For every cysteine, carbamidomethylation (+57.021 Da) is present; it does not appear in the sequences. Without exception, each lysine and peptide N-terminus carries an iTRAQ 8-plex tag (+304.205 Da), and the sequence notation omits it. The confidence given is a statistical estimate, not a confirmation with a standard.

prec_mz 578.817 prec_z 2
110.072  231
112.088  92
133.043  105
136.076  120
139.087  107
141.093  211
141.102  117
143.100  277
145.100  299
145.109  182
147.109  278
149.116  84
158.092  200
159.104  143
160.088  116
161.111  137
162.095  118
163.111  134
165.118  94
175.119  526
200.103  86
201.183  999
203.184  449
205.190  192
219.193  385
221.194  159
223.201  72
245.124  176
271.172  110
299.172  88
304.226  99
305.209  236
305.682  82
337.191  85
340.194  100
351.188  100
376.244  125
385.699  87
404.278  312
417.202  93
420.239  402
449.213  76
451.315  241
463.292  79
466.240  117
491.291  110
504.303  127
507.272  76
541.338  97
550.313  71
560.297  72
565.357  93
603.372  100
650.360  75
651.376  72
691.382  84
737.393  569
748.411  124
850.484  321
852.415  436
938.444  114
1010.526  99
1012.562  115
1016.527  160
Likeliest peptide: DSAIGFSR [confident]
Modifications: only the fixed ones | Calculated monoisotopic mass: 1155.6191 Da | Cleavages seen: 5 of 7 | Source protein: Lactotransferrin (LTF, P02788) | Residues: 321-328 | Precursor neutral mass: 1155.619 Da | Residues the ladder does not order: A3-I4, F6-S7
Annotation: 112.088 = R-NH3 immonium; 158.092 = y1-NH3+; 175.119 = y1+; 245.124 = y2-NH3+; 420.239 = b1+; 449.213 = y4-NH3+; 466.240 = y4+; 507.272 = b2+; 550.313 = a3+; 560.297 = b3-H2O+; 650.360 = y6+; 737.393 = y7+; 748.411 = b5+

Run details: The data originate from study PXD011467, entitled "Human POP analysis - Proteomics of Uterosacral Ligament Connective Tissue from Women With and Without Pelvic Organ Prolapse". Sample organism: Homo sapiens. Experimental condition: material: uterosacral ligament connective tissue. Protein cleavage by trypsin. Measured on Q Exactive.